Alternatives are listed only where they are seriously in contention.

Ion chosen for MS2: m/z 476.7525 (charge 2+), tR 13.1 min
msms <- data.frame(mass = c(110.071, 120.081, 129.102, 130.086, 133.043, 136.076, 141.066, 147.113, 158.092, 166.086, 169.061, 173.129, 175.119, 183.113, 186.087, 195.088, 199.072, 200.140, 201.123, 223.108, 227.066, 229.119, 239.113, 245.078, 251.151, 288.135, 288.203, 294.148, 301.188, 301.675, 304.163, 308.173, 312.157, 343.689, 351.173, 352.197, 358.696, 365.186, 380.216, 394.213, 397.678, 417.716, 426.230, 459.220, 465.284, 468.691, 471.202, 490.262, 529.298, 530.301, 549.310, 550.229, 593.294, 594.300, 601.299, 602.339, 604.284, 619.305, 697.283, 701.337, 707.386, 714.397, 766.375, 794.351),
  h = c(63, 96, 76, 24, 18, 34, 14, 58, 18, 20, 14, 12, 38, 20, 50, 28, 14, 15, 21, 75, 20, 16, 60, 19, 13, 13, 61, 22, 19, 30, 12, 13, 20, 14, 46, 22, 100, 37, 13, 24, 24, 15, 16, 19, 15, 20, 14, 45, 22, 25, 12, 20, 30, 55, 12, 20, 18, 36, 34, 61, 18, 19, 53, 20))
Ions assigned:
- 166.086: y1 +F
- 351.173: y3 +NA
- 601.299: y5 +IH
- 714.397: y6 +L
- 426.230: y7^2+ +H
- 239.113: b2 +TH
- 352.197: b3 +L
- 465.284: b4 +I
- 602.339: b5 +H
- 301.675: b5^2+
- 358.696: b6^2+ +N
- 394.213: b7^2+ +A
- 471.202: y4-NH3
- 417.716: y7-NH3^2+
- 110.071: imm H
- 120.081: imm F
First choice: THLIHNAF (confident)
Calculated monoisotopic mass: 951.4926 Da
Precursor error: -2.3 ppm
Share of listed intensity explained: 30%
Backbone bonds with an ion: 7 of 7
Precursor neutral mass: 951.490 Da
Specificity: one end was not made by the enzyme

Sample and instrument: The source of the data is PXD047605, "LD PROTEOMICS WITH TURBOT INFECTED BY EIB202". Sample organism: Scophthalmus maximus. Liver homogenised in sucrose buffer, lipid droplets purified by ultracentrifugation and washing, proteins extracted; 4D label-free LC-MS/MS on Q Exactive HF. Conditions of this sample: material: liver lipid droplets; time: 48 hours post-injection; treatment: PBS injection (control). Proteins were cut into peptides with trypsin. The instrument was Q Exactive HF, and the fragmentation method was HCD.